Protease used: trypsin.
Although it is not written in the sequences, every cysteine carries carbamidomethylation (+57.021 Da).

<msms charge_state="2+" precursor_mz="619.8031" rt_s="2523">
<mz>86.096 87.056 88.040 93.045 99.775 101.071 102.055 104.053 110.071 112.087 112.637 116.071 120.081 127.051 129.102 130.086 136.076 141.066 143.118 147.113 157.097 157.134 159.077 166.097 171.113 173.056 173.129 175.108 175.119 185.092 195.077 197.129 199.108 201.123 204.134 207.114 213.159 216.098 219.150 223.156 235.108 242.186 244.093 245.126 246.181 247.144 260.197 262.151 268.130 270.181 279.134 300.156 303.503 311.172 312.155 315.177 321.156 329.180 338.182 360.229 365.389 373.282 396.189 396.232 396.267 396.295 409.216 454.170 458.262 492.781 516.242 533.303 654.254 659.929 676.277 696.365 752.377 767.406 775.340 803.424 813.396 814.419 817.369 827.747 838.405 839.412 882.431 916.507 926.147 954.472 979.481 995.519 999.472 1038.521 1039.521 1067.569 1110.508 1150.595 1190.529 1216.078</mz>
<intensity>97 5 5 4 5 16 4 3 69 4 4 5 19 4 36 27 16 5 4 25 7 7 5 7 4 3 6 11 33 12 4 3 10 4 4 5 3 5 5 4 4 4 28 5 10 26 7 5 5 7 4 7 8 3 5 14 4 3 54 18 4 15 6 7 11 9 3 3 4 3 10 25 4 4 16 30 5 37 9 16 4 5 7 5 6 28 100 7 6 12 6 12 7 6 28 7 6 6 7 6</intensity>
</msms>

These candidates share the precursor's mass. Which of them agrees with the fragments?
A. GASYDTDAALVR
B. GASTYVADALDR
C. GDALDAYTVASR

C
The counts of b and y ions that match are 2 for A, 2 for B and 9 for C.

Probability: 99%
Matched peaks: y1 (175.119), y2 (262.151), y5 (533.303), y6 (696.365), y7 (767.406), y8 (882.431), y9 (995.519), b2 (173.056), b3 (244.093), y2-NH3 (245.126), y3-H2O (315.177), a3 (216.098), internal DAL (300.156), immonium L/I (86.096), immonium D (88.040), immonium R-NH3 (112.087), immonium Y (136.076)